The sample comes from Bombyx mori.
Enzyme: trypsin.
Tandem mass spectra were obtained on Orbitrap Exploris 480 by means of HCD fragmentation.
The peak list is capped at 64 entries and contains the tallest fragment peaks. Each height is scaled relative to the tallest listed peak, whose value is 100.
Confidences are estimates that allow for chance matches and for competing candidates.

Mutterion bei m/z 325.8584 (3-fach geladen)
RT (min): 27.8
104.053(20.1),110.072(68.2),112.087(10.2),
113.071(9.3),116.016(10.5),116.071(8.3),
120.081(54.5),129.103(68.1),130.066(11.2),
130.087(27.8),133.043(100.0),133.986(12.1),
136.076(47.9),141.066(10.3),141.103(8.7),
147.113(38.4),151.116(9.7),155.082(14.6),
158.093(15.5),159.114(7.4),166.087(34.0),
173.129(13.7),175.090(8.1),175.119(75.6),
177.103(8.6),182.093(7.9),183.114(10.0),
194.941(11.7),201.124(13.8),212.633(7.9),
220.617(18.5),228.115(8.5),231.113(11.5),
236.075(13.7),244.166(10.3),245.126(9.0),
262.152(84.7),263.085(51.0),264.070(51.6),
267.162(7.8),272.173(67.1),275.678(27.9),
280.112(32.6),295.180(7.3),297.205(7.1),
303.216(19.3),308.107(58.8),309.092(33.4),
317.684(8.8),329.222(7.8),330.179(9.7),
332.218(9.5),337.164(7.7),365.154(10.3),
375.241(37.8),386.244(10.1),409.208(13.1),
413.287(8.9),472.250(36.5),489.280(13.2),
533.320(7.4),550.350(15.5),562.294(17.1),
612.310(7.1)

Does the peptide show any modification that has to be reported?
None to report.

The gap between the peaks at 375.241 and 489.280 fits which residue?
The gap amounts to 114.039; the matching residue is asparagine (N) at residue mass 114.043.

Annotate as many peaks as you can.
175.119 [y_1] | 262.152 [y_2] | 375.241 [y_3] | 489.280 [y_4] | 329.222 [b_3] | 386.244 [b_4] | 158.093 [y_1-NH3] | 245.126 [y_2-NH3] | 472.250 [y_4-NH3] | 112.087 [R-NH3 immonium]

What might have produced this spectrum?
KSIGTNLSR [0.99]

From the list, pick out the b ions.
b3 and b4.

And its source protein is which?
3-hydroxyacyl-CoA dehydrogenase (3HCD, E9NYX5), residues 62 to 70.

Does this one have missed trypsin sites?
Number missed: 1, directly after K1.

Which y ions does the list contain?
y1, y2, y3 and y4.